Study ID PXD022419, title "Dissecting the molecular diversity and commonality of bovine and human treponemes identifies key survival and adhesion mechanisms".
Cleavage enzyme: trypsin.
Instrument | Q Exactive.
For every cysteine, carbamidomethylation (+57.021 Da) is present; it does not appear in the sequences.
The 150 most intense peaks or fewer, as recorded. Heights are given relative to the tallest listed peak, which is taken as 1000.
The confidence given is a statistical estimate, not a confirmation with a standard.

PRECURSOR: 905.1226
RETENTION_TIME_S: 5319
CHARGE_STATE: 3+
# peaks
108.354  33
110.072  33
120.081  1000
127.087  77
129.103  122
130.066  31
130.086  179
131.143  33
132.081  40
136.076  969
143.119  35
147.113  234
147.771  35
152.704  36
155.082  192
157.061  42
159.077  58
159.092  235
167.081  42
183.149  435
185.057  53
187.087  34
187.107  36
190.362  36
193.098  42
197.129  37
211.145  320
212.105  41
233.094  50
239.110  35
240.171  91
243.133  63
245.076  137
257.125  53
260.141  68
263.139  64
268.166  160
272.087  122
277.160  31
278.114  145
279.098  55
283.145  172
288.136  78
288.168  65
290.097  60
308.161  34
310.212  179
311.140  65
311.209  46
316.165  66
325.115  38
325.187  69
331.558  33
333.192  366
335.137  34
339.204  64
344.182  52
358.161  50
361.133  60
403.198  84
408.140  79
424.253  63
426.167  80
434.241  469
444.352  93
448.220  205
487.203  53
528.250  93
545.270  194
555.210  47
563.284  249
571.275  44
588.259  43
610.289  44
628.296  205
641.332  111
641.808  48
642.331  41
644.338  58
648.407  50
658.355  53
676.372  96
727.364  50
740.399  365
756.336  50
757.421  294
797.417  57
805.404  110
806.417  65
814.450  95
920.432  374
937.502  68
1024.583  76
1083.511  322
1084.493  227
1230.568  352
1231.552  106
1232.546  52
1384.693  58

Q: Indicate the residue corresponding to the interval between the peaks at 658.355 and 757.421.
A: Peak-to-peak difference 99.066; matches valine (V), residue mass 99.068.

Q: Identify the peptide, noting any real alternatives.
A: LGYNPLVGPIASSDVFYDELETWK (99%)

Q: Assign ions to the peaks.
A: 120.081 imm. F, 127.087 int(GP-28), 129.103 y_1-18, 130.086 y_1-17, 136.076 imm. Y, 143.119 a_2, 147.113 y_1, 155.082 int(GP), 159.077 int(AS), 159.092 imm. W, 183.149 int(PL-28), 211.145 int(PL), 212.105 int(NP), 243.133 int(EL), 245.076 int(DE), 260.141 int(TW-28), 268.166 int(GPI), 272.087 int(SSD-18), 278.114 int(YN), 279.098 int(YD), 283.145 int(FY-28), 288.136 int(TW), 290.097 int(SSD), 310.212 int(PLV), 311.140 int(FY), 316.165 b_3-18, 325.187 int(NPL), 333.192 y_2, 335.137 int(GYN), 339.204 int(GPIA), 344.182 int(LET), 358.161 int(DEL), 361.133 int(ASSD), 408.140 int(YDE), 424.253 int(NPLV), 426.167 int(FYD), 434.241 y_3, 448.220 b_4, 487.203 int(DELE), 528.250 b_5-17, 545.270 b_5, 555.210 int(FYDE), 563.284 y_4, 571.275 int(PIASSD), 641.332 b_6-17, 642.331 b_6-17 iso1, 658.355 b_6, 676.372 y_5, 740.399 b_7-17, 757.421 b_7, 797.417 b_8-17, 805.404 y_6, 814.450 b_8, 920.432 y_7, 1024.583 b_10, 1083.511 y_8, 1230.568 y_9, 1384.693 b_14